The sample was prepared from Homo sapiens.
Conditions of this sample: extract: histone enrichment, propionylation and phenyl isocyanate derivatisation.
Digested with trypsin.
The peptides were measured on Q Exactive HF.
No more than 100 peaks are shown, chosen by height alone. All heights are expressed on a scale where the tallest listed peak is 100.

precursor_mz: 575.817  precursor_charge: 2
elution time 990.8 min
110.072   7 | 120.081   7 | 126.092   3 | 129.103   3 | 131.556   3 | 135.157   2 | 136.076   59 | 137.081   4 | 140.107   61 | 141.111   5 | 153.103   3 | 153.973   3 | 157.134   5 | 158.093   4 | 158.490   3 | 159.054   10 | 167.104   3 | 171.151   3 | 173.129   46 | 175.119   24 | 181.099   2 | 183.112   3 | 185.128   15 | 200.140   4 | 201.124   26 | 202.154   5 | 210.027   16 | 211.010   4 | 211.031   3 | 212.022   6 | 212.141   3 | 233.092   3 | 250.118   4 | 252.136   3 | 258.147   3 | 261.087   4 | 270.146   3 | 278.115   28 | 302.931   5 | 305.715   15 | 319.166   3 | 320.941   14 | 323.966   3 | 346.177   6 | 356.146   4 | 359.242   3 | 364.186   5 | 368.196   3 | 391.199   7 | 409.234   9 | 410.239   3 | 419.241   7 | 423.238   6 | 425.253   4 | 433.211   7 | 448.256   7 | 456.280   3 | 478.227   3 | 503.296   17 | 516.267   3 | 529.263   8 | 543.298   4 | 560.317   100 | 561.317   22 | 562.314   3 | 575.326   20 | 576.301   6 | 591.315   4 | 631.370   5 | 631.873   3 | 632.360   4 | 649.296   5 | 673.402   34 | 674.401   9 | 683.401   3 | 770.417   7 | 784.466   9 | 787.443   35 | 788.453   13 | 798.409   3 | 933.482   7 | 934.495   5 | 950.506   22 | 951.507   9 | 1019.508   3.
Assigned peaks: 175.12 y1, 359.24 y2, 503.30 y4, 560.32 y5, 673.40 y6, 787.44 y7, 950.51 y8, 201.12 b2, 364.19 b3, 478.23 b4, 591.32 b5, 158.09 y1-17, 770.42 y7-17, 933.48 y8-17, 183.11 b2-18, 346.18 b3-18, 173.13 a2, 250.12 int. YN-28, 278.12 int. YN, 391.20 int. LYN, 136.08 Imm-Y, 137.08 Imm-Y 13C, 561.32 y5 13C, 674.40 y6 13C, 788.45 y7 13C, 951.51 y8 13C
Candidate: SLYNLGGSK(prop)R
Match confidence: fairly confident, 90%
Modifications: propionylation on K9
Elemental formula: C50H83N15O16
Backbone bonds with an ion: 7 of 9
Protein: Keratin, type II cytoskeletal 5 (KRT5, P13647)
Species: Homo sapiens
Observed mass: 1149.619 Da